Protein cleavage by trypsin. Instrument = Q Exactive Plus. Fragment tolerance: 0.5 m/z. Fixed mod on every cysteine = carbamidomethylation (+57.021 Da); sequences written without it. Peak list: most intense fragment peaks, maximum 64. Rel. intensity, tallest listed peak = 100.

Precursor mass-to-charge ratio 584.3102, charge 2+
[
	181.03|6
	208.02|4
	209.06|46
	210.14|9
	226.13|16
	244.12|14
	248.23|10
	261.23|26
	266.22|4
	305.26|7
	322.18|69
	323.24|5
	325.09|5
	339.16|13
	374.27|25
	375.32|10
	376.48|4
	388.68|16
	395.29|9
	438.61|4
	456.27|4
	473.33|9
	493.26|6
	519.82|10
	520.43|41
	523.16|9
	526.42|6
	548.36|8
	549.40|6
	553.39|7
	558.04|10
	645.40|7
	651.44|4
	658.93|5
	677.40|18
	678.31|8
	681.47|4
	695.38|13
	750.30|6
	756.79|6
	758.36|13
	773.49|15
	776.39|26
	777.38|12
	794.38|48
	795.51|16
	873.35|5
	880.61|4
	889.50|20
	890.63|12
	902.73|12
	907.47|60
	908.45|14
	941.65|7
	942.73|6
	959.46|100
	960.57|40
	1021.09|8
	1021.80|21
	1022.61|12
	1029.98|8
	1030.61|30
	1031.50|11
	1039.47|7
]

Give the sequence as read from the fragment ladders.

Since the precursor at m/z 584.3102 has charge 2+, its neutral mass is 1166.606 Da.

For the y series, read from the C-terminus and start from water plus a proton (19.018):
y2 261.23: +242.21 = a gap that could be E + L/I, or K/Q + N
y3 374.27: +113.04 = L/I
y4 473.33: +99.06 = V
y6 645.40: +172.07 = a gap that could be A + T, or D + G
y7 773.49: +128.09 = K/Q
y ion 959.46: +185.97 = a gap that could be W, or A + D, or E + G, or S + V
y ion 1030.61: +71.15 = A
Subtract the last y ion from the whole peptide (MH+): 137.00 = H

b series, read from the N-terminus, starting from a proton (1.007):
b2 209.06: +208.05 = a gap that could be A + H
b3 266.22: +57.16 = G
b4 395.29: +129.07 = E
b5 523.16: +127.87 = K/Q
b7 695.38: +172.22 = a gap that could be A + T, or D + G
b8 794.38: +99.00 = V
b9 907.47: +113.09 = L/I
Whole peptide (MH+, less water) minus the last b ion: 242.13 = a gap that could be E + L/I, or K/Q + N

From these steps alone: HAGE(K/Q)[172.22]VL[242.21]. L stands for leucine or isoleucine, which have the same mass.

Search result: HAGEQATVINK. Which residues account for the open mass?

Gap 172.22 -> AT (172.085)
Gap 242.21 -> NK (242.138)
Its calculated mass is 1166.604 Da, and the precursor gives 1166.606.

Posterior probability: 0.99
Explained peaks: 261.23 = y2; 374.27 = y3; 473.33 = y4; 645.40 = y6; 773.49 = y7; 959.46 = y9; 1030.61 = y10; 209.06 = b2; 266.22 = b3; 395.29 = b4; 523.16 = b5; 695.38 = b7; 794.38 = b8; 907.47 = b9; 244.12 = y2-NH3; 456.27 = y4-NH3; 941.65 = y9-H2O; 248.23 = b3-H2O; 677.40 = b7-H2O; 776.39 = b8-H2O; 889.50 = b9-H2O; 795.51 = b8 13C; 890.63 = b9-H2O 13C; 908.45 = b9 13C; 960.57 = y9 13C; 1031.50 = y10 13C